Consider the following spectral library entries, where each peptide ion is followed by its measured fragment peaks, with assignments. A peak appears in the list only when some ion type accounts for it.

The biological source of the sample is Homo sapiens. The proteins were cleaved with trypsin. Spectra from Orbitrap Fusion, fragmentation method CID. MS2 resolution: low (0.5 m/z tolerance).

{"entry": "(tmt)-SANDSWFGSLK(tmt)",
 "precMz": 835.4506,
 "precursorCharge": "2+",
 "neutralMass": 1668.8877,
 "mz": [317.2,376.2,489.3,576.4,617.4,618.2,633.5,634.3,704.3,780.4,826.7,890.4,966.6,1037.5,1038.6,1053.6,1054.6,1094.4,1181.5,1276.6,1282.7,1283.8,1294.7,1353.7],
 "intensity": [11,19,7,11,95,15,23,6,9,26,39,24,9,19,7,100,23,13,7,8,7,6,8,6],
 "assignment": ["b1","y1","y2","y3","b4","b4+i","y4","y4+i","b5","y5","prec-H2O²⁺","b6","y6","b7","b7+i","y7","y7+i","b8","b9","b10-H2O","y9","y9+i","b10","y10"]}
Match confidence: very high